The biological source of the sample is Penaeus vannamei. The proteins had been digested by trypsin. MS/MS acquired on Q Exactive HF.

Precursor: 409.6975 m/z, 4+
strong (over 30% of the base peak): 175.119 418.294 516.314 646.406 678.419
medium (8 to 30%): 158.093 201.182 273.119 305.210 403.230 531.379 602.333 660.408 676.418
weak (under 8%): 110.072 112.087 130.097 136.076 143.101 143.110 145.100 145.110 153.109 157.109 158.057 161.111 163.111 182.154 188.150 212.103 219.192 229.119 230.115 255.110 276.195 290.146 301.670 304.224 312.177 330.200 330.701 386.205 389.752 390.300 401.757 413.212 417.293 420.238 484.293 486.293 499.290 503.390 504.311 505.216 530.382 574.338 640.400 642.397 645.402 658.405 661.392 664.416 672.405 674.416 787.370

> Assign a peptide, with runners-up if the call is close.
[iTRAQ8plex]-DYEHC[Carbamidomethyl]MALHR
How sure: 95%

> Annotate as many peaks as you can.
imm. H (110.072); imm. R-NH3 (112.087); imm. Y (136.076); y1-H2O+ (157.109); y1-NH3+ (158.093); y1+ (175.119); cleaved tag (305.210); y2+ (312.177); b1+ (420.238); b5++ (505.216); y6+ (787.370)

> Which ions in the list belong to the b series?
b1 and b5.

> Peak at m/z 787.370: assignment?
m/z 787.370: y6+, the last 6 residues (CMALHR), charge 1+.